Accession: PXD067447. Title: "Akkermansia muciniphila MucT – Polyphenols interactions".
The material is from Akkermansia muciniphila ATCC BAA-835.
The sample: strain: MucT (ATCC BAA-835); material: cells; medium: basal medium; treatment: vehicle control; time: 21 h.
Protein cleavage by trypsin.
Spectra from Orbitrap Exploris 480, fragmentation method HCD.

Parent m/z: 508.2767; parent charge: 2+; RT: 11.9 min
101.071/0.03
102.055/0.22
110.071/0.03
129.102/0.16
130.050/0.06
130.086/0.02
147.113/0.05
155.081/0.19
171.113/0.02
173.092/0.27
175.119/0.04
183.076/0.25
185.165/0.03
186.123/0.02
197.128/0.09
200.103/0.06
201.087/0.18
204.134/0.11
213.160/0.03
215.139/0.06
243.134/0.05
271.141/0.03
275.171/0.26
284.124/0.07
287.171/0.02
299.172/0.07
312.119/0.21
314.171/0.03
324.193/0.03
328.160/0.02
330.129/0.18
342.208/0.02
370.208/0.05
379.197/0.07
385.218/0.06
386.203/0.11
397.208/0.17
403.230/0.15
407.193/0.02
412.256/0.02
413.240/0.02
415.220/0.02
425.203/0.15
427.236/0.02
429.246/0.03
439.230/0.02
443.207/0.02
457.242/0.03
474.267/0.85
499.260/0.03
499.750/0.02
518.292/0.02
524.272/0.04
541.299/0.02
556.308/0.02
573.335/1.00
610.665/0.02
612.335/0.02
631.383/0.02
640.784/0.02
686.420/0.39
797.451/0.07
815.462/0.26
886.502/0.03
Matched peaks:
147.113 y1
204.134 y2
275.171 y3
403.230 y4
474.267 y5
573.335 y6
287.171 y6^2+
686.420 y7
815.462 y8
886.502 y9
201.087 b2
330.129 b3
129.102 y1-H2O
130.086 y1-NH3
186.123 y2-H2O
385.218 y4-H2O
386.203 y4-NH3
457.242 y5-NH3
556.308 y6-NH3
797.451 y8-H2O
183.076 b2-H2O
312.119 b3-H2O
425.203 b4-H2O
524.272 b5-H2O
102.055 a1
173.092 a2
171.113 int VA
185.165 int IV-CO
200.103 int AQ
213.160 int IV
215.139 int EI-CO
243.134 int EI
271.141 int AQA
299.172 int VAQ
314.171 int AEI
328.160 int AQAG
370.208 int VAQA
412.256 int IVAQ
413.240 int AEIV
101.071 immonium Q
First choice: EAEIVAQAGK - near certain
Calculated mass: 1014.5346 Da | Precursor error: +4.2 ppm | Explained intensity: 84% | Cleavages seen: 9 of 9 | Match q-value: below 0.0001 | Protein: Protein translocase subunit SecA (secA, B2UPV6) | Residues: 660-669 | Species: Akkermansia muciniphila | Order taken from the database: none